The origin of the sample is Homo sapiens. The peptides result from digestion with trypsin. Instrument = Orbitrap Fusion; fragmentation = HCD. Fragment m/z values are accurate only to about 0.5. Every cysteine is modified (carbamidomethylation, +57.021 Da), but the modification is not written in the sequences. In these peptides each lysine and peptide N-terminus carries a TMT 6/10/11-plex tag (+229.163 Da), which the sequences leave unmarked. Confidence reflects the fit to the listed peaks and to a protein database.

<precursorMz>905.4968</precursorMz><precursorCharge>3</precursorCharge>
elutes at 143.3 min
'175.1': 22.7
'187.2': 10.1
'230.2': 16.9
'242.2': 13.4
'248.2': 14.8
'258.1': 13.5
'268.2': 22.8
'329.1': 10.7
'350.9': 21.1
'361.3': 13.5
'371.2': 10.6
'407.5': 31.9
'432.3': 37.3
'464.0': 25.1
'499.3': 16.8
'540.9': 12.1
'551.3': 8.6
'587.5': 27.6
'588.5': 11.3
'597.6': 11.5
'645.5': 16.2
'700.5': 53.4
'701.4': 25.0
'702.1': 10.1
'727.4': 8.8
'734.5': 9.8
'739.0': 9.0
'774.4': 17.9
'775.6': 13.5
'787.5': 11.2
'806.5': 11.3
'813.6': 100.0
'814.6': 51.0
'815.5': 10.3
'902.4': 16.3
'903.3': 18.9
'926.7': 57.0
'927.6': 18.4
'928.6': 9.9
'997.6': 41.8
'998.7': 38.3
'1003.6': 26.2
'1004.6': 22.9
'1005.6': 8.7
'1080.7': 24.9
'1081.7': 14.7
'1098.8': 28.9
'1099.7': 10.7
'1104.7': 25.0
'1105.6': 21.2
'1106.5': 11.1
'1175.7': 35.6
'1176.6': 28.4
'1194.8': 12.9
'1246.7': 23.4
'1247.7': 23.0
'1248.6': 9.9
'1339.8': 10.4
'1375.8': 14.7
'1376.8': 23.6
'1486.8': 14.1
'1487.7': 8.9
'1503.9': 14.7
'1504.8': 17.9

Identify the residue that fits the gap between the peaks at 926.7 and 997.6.
Gap: 70.9 | Match: alanine (A) | Residue mass: 71.0

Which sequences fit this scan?
TQQLLLATLQEAATTQENVAWR 99%

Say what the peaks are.
175.1 [y1]; 350.9 [b4^2]; 361.3 [y2]; 407.5 [b5^2]; 432.3 [y3]; 464.0 [b6^2]; 587.5 [b3]; 588.5 [b3 13C]; 645.5 [y5]; 700.5 [b4]; 701.4 [b4 13C]; 774.4 [y6]; 813.6 [b5]; 814.6 [b5 13C]; 902.4 [y7]; 926.7 [b6]; 927.6 [b6 13C]; 997.6 [b7]; 1003.6 [y8]; 1080.7 [b8-H2O]; 1098.8 [b8]; 1099.7 [b8 13C]; 1104.7 [y9]; 1105.6 [y9 13C]; 1175.7 [y10]; 1176.6 [y10 13C]; 1194.8 [b9-NH3]; 1246.7 [y11]; 1247.7 [y11 13C]; 1339.8 [b10]; 1375.8 [y12]; 1486.8 [y13-NH3]; 1487.7 [y13-NH3 13C]; 1503.9 [y13]

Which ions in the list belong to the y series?
y1, y2, y3, y5, y6, y7, y8, y9, y10, y11, y12 and y13.

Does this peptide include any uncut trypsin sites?
It has none.

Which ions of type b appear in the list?
b3, b4, b5, b6, b7, b8 and b10.